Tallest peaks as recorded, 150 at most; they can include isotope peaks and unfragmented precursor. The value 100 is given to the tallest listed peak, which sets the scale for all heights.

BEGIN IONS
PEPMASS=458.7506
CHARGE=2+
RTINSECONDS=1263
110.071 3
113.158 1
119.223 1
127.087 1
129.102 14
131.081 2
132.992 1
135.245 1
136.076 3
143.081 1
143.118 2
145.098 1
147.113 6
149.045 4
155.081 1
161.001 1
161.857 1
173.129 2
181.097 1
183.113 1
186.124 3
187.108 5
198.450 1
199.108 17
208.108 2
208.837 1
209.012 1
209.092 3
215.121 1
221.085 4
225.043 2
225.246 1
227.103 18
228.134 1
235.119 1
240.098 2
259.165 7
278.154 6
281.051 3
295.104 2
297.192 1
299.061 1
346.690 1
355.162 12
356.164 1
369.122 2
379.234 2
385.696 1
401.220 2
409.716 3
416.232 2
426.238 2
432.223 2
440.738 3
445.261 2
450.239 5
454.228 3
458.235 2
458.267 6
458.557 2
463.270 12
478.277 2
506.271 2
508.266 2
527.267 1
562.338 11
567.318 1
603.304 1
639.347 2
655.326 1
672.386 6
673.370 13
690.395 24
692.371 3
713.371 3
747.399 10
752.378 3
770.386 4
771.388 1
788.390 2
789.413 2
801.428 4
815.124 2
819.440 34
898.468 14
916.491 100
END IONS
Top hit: PEQVGKMK - 99%
Formula: C39H69N11O12S
Theoretical neutral mass: 915.4848 Da
Explained intensity: 68%
Cleavages seen: 6 of 7
Source protein: X-ray repair cross-complementing protein 6 (XRCC6, P12956)
Position in protein: 456-463
Taxon: Homo sapiens
Stretches of unproven order: G5-K6
Matched peaks: y1 at 147.113 | y2 at 278.154 | y4 at 463.270 | y5 at 562.338 | y6 at 690.395 | y7 at 819.440 | b2 at 227.103 | b3 at 355.162 | b4 at 454.228 | b6 at 639.347 | b7 at 770.386 | b7(2+) at 385.696 | y1-H2O at 129.102 | y4-H2O at 445.261 | y6-NH3 at 673.370 | y7-H2O at 801.428 | y7-H2O(2+) at 401.220 | b2-H2O at 209.092 | b7-H2O at 752.378 | a2 at 199.108 | a4 at 426.238 | prec-NH3(2+) at 450.239 | prec at 916.491 | internal GK at 186.124 | internal QV at 228.134 | internal VGKM at 416.232 | b3 M+1 at 356.164 | b7 M+1 at 771.388

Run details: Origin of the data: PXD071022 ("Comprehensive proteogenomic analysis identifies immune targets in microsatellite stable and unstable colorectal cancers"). The sample under study is from Homo sapiens. Proteolytic digestion was not part of the sample preparation. Instrument of acquisition: Orbitrap Ascend.